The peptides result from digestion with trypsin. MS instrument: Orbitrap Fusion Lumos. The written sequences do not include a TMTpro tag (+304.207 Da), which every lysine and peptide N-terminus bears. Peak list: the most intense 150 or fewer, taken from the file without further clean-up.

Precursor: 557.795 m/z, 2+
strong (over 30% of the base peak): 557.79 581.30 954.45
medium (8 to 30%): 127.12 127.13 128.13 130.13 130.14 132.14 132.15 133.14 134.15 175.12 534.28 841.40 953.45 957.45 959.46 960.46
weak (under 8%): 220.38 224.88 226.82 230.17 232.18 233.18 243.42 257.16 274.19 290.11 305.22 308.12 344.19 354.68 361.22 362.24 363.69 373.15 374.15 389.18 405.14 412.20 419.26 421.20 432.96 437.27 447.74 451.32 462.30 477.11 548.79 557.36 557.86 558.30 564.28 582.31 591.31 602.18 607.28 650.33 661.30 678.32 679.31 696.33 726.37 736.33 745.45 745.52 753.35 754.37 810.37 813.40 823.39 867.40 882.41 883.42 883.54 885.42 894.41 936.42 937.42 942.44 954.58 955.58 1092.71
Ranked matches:
1. GGN[Deamidated]GYSVR - 99%
Calculated mass: 1113.5739 Da | Share of listed intensity explained: 66% | Protein match: Hypothetical abductin-like protein (Bd0834, Q6MPL5) | Species: Bdellovibrio bacteriovorus | Residues the ladder does not order: none
Fragment matches:
127.12	tag reporter
127.13	tag reporter
128.13	tag reporter
130.13	tag reporter
130.14	tag reporter
132.14	tag reporter
132.15	tag reporter
133.14	tag reporter
134.15	tag reporter
175.12	y_1
257.16	y_2-NH3
274.19	y_2
290.11	int(GYS-H2O)
305.22	tag ion
308.12	int(GYS)
344.19	y_3-NH3
361.22	y_3
362.24	b_1
419.26	b_2
534.28	b_3
548.79	precursor-H2O²⁺
557.79	precursor²⁺
558.30	precursor²⁺ iso1
564.28	y_5-NH3
581.30	y_5
582.31	y_5 iso1
591.31	b_4
678.32	y_6-H2O
679.31	y_6-NH3
696.33	y_6
726.37	a_5
736.33	y_7-NH3
753.35	y_7
754.37	b_5
813.40	a_6
823.39	b_6-H2O
841.40	b_6